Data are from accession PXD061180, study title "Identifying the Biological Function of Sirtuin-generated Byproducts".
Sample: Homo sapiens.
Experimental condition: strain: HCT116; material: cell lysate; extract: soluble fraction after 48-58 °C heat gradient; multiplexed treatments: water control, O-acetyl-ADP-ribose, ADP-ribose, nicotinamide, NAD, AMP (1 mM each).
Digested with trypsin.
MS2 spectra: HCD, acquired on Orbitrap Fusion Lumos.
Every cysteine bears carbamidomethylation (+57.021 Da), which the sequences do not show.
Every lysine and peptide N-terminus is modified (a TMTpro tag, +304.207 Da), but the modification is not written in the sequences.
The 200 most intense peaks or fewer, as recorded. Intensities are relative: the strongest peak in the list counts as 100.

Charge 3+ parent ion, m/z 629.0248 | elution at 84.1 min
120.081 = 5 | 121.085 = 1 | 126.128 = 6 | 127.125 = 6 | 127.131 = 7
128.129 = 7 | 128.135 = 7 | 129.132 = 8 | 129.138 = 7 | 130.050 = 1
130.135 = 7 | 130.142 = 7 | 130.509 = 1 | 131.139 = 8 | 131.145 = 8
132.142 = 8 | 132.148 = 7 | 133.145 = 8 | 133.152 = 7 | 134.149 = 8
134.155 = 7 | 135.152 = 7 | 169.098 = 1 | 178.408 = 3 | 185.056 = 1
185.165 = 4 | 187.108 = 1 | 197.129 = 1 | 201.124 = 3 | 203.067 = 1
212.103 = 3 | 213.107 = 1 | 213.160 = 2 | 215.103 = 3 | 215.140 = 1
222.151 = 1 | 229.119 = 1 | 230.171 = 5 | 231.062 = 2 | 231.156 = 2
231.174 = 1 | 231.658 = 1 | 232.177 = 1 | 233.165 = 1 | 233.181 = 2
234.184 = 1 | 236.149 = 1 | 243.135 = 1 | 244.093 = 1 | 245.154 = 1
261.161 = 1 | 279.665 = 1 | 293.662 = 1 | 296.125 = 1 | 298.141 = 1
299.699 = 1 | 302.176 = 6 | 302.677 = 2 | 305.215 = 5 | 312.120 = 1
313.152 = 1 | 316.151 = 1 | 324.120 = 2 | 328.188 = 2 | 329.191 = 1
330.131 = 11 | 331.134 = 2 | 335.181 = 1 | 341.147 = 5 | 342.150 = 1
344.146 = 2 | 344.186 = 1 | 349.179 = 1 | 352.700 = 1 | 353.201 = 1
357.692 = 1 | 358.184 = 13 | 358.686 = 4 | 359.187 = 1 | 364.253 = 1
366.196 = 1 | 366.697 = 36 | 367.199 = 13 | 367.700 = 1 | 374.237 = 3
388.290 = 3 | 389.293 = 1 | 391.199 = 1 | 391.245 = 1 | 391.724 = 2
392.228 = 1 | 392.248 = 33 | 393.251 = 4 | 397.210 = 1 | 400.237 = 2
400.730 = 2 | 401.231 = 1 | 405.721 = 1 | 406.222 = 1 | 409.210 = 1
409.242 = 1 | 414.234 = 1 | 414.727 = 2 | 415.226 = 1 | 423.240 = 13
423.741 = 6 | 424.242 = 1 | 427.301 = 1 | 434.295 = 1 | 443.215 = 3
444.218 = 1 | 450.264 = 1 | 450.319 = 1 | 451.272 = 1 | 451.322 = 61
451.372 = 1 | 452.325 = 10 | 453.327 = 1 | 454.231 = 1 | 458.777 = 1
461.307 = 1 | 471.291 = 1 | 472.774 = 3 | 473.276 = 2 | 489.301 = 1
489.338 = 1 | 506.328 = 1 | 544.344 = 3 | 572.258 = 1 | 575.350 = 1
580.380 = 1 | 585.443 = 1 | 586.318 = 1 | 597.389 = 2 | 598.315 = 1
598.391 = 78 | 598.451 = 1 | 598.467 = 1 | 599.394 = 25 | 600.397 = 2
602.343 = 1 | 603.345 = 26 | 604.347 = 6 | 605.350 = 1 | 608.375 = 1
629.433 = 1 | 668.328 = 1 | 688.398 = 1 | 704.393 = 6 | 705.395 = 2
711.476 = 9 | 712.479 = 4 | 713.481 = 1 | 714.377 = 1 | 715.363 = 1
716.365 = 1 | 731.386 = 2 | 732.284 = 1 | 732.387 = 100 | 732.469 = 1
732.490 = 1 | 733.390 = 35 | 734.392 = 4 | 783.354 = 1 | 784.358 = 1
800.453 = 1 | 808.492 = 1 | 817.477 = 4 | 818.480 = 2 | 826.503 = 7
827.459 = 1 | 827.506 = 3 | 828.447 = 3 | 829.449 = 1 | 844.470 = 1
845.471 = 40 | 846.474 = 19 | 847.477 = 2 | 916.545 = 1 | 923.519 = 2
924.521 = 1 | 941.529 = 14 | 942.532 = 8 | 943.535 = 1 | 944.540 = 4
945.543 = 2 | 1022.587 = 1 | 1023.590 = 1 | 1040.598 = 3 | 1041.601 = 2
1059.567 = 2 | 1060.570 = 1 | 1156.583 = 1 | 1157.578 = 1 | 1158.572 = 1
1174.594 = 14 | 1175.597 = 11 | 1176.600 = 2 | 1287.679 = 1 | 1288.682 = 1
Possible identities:
1) SPNELVDDLFK (prob. 99%)
PTMs: only the fixed ones | Chemical formula: C73[13C]14H139N15[15N]4O26 | Matched intensity: 81% | Cleavages seen: 10 of 10 | Source protein: NSFL1 cofactor p47 (NSFL1C, Q9UNZ2) | Location: 114-124
Peak assignments:
120.081: Imm-F
121.085: Imm-F iso1
126.128: reporter ion
127.125: reporter ion
127.131: reporter ion
128.129: reporter ion
128.135: reporter ion
129.132: reporter ion
129.138: reporter ion
130.135: reporter ion
130.142: reporter ion
131.139: reporter ion
131.145: reporter ion
132.142: reporter ion
132.148: reporter ion
133.145: reporter ion
133.152: reporter ion
134.149: reporter ion
134.155: reporter ion
135.152: reporter ion
185.165: int LV-CO
187.108: int VD-CO
201.124: int DL-CO
203.067: int DD-CO
212.103: int PN
213.107: int PN iso1
213.160: int LV
215.103: int VD
215.140: int EL-CO
229.119: int DL
231.062: int DD
233.165: int LF-CO
243.135: int EL
244.093: int NE
261.161: int LF
299.699: y2++
305.215: cleaved tag
328.188: int LVD
329.191: int LVD iso1
330.131: int VDD
331.134: int VDD iso1
341.147: int PNE
342.150: int PNE iso1
344.146: int DDL
364.253: a1
392.248: b1
393.251: b1 iso1
434.295: y1-NH3
443.215: int LVDD
444.218: int LVDD iso1
451.322: y1
452.325: y1 iso1
453.327: y1 iso2
454.231: int PNEL
461.307: a2
471.291: b2-H2O
489.301: b2
575.350: a3
580.380: y2-H2O
586.318: b3-NH3
598.391: y2
599.394: y2 iso1
600.397: y2 iso2
603.345: b3
604.347: b3 iso1
605.350: b3 iso2
668.328: int PNELVD
704.393: a4
705.395: a4 iso1
711.476: y3
712.479: y3 iso1
713.481: y3 iso2
714.377: b4-H2O
715.363: b4-NH3
716.365: b4-NH3 iso1
732.387: b4
733.390: b4 iso1
734.392: b4 iso2
808.492: y4-H2O
817.477: a5
818.480: a5 iso1
826.503: y4
827.459: b5-H2O
827.506: y4 iso1
828.447: b5-NH3
829.449: b5-NH3 iso1
845.471: b5
846.474: b5 iso1
847.477: b5 iso2
916.545: a6
923.519: y5-H2O
924.521: y5-H2O iso1
941.529: y5
942.532: y5 iso1
943.535: y5 iso2
944.540: b6
945.543: b6 iso1
1022.587: y6-H2O
1023.590: y6-H2O iso1
1040.598: y6
1041.601: y6 iso1
1059.567: b7
1060.570: b7 iso1
1156.583: b8-H2O
1157.578: b8-NH3
1158.572: b8-NH3 iso1
1174.594: b8
1175.597: b8 iso1
1176.600: b8 iso2
1287.679: b9
1288.682: b9 iso1